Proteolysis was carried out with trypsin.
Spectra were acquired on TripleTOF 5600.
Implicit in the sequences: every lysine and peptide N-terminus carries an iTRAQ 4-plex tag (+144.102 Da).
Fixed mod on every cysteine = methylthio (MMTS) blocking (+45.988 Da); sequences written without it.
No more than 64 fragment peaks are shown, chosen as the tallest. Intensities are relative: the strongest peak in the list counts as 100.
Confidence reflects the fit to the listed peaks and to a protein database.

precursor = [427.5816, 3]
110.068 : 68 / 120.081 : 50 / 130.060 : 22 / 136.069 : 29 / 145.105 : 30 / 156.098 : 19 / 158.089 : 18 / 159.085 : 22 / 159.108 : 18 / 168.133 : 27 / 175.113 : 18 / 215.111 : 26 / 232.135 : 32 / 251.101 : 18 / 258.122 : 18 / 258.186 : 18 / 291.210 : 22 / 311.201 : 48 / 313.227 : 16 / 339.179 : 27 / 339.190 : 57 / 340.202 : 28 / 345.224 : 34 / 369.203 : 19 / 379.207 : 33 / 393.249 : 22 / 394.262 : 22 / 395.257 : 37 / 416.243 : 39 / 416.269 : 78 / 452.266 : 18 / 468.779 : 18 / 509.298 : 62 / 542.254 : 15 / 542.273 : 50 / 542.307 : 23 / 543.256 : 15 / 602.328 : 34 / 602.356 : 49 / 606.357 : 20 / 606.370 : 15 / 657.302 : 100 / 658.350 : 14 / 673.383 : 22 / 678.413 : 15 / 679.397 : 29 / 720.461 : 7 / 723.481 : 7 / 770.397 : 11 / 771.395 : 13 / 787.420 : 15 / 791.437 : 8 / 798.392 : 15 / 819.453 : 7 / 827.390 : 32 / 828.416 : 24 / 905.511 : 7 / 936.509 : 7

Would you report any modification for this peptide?
Nope.

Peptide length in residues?
Peptide length = 10 residues.

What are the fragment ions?
345.224 y(3); 416.269 y(4); 673.383 y(6); 787.420 y(7); 395.257 b(2); 679.397 b(5); 340.202 b(5)²⁺; 936.509 b(7); 215.111 y(2)-NH3; 770.397 y(7)-NH3

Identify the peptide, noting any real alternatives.
1. IHVNAWAIGR (confidence 99%)

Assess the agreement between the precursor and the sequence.
The expected m/z is 427.5830, making the error -3.2 ppm.

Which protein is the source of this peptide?
Cytochrome P450 71B6 (CYP71B6, O65787), residues 397 to 406; it is shared, with other genes numbering 4.

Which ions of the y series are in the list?
y3, y4, y6 and y7.

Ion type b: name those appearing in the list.
b2, b5 and b7.